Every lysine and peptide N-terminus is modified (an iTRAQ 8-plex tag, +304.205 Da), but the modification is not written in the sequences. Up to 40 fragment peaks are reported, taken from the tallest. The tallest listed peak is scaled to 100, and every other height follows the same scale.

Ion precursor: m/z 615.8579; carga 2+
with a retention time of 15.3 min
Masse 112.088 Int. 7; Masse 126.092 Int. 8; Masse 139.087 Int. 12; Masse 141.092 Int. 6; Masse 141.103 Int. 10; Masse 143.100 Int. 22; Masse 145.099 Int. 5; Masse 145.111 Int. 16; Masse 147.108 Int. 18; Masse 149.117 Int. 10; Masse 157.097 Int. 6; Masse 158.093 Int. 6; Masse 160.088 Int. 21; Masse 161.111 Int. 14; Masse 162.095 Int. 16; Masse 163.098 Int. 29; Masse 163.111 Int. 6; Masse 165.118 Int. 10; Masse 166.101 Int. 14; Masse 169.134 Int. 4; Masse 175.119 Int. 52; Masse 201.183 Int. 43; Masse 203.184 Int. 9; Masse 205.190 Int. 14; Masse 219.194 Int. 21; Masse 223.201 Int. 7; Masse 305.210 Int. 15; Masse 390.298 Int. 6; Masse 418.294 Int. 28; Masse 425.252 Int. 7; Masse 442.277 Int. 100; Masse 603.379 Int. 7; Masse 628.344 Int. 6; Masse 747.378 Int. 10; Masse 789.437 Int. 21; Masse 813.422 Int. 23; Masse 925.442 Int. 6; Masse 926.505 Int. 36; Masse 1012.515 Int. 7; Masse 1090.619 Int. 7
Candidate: IQAGDPVAR
Estimated confidence: 65%
Assignments: y1 175.12 | y4 442.28 | y8 813.42 | b1 418.29 | b5 789.44 | y1-17 158.09 | y4-17 425.25 | a1 390.30 | Imm-R-17 112.09 | cleaved tag 305.21

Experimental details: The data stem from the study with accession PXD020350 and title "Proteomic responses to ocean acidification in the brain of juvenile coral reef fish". The sample was sourced from Acanthochromis polyacanthus. The proteins were cleaved with trypsin. Which instrument? Q Exactive HF.